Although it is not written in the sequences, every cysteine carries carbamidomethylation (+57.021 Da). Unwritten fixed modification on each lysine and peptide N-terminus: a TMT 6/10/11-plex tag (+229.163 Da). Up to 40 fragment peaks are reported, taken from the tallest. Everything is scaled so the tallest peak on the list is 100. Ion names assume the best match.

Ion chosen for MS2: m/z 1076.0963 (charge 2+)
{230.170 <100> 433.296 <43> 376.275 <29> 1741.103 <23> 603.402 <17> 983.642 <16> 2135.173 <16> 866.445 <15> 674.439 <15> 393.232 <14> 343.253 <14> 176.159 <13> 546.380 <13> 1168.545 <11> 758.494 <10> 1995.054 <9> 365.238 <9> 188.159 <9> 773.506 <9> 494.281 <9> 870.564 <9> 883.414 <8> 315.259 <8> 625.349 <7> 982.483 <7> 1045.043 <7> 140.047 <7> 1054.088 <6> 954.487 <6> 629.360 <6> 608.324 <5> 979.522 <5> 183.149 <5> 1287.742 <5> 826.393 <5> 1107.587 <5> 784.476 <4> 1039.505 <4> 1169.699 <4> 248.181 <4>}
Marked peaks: [(376.275, "y_1"), (433.296, "y_2"), (546.380, "y_3"), (603.402, "y_4"), (674.439, "y_5"), (773.506, "y_6"), (983.642, "y_8"), (1169.699, "y_10"), (393.232, "b_1"), (494.281, "b_2"), (608.324, "b_3"), (826.393, "b_4"), (883.414, "b_5"), (982.483, "b_6"), (1039.505, "b_7"), (1168.545, "b_8"), (365.238, "a_1"), (954.487, "a_6"), (230.170, "tag ion")]
Interpretation: YTNW[Dioxidation]GVGEPIVAGIGK, 90%
Modifications: dioxidation on W4
Chemical formula: C93[13C]8H157N21[15N]2O28
Precursor mass error: +0.1 ppm
Matched intensity: 63%
Bond coverage: 14 of 15
Protein match: C-type lectin domain-containing protein (NEMVEDRAFT_v1g66344, A7RGE2)
Taxon: Nematostella vectensis
Neutral mass: 2150.178 Da

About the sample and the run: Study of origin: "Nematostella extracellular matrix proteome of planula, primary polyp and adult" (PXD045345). The sample under study is from Nematostella vectensis. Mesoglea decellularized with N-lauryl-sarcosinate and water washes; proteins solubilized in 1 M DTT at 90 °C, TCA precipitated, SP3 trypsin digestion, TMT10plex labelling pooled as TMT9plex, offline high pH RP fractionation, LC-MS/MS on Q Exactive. Recorded for this sample: material: decellularized mesoglea (extracellular matrix). The protease here was trypsin. Instrument for these spectra: Q Exactive.